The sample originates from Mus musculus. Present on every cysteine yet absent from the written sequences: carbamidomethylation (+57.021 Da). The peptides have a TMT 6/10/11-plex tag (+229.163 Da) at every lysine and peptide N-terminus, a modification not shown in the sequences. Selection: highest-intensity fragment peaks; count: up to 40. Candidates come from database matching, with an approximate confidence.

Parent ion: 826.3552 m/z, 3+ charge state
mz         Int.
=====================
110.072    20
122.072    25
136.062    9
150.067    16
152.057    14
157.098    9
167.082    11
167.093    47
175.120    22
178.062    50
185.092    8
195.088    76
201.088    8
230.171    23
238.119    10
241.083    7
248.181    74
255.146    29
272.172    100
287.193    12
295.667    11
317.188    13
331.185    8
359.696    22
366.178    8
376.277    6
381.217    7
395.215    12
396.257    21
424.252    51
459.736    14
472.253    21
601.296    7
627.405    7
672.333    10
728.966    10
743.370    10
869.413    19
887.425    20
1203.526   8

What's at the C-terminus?
R, that is, arginine.

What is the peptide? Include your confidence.
1. GHPS[Phospho]AGAEEEGGSDGSAAEAEPR: 0.99

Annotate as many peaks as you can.
H immonium = 110.072; y1 = 175.120; internal AE = 201.088; tag ion = 230.171; y2-NH3 = 255.146; y2 = 272.172; b1 = 287.193; b4-H3PO4^2+ = 295.667; b5-H3PO4^2+ = 331.185; b6-H3PO4^2+ = 359.696; b7-H3PO4^2+ = 395.215; a2 = 396.257; b2 = 424.252; b8-H3PO4^2+ = 459.736; y4 = 472.253; y5 = 601.296; y6 = 672.333; y7 = 743.370; y13 = 1203.526

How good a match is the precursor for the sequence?
Against the calculated m/z of 826.3520, the error is +3.8 ppm.

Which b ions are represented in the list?
b1 and b2.

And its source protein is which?
Eukaryotic translation initiation factor 3 subunit B (Eif3b, Q8JZQ9), residues 108 to 130.

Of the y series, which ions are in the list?
y1, y2, y4, y5, y6, y7 and y13.